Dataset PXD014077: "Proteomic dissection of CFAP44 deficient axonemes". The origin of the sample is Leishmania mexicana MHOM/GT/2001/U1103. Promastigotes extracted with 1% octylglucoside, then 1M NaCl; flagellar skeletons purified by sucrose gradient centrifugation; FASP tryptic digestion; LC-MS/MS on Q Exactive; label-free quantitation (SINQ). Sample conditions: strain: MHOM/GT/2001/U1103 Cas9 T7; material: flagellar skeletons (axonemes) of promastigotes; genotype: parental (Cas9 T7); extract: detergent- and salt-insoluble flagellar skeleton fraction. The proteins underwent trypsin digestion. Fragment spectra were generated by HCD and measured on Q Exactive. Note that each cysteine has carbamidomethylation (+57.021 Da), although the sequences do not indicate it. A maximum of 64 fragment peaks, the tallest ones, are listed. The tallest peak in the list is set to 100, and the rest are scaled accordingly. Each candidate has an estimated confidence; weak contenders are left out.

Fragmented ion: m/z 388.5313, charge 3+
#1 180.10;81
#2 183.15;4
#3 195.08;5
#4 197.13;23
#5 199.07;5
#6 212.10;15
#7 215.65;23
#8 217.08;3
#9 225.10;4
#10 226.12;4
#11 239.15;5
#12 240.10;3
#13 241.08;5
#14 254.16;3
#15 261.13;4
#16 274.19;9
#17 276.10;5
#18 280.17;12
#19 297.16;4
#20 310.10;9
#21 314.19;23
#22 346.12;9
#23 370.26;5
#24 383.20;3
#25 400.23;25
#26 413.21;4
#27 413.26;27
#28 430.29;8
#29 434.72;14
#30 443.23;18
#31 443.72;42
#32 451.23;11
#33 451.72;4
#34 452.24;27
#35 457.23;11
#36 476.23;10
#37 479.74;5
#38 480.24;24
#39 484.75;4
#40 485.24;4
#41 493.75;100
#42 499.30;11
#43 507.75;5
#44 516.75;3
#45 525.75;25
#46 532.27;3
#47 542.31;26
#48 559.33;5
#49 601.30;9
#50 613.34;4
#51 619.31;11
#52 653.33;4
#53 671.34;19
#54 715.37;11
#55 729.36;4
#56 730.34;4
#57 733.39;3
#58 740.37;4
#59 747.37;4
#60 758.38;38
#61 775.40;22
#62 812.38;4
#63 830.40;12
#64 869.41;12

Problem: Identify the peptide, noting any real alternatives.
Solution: IM[Oxidation]QSEEVRR
Estimated probability: 99%
Other candidates: nothing close

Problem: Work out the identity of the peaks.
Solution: b2-CH4SO = 197.13; y3^2+ = 215.65; b2 = 261.13; y4^2+ = 280.17; y2-NH3 = 314.19; internal-SEE = 346.12; y3-NH3 = 413.26; y3 = 430.29; y7-H2O^2+ = 443.23; y7-NH3^2+ = 443.72; y7^2+ = 452.24; y8-CH4SO^2+ = 493.75; y8-H2O^2+ = 516.75; y8^2+ = 525.75; y4-NH3 = 542.31; y4 = 559.33; y5-NH3 = 671.34; y6-NH3 = 758.38; y6 = 775.40

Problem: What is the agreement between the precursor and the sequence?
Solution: Calc. m/z 388.5328, error -3.8 ppm.

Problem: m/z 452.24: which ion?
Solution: That's y7^2+ at m/z 452.24, in other words the last 7 residues (QSEEVRR), charge 2+.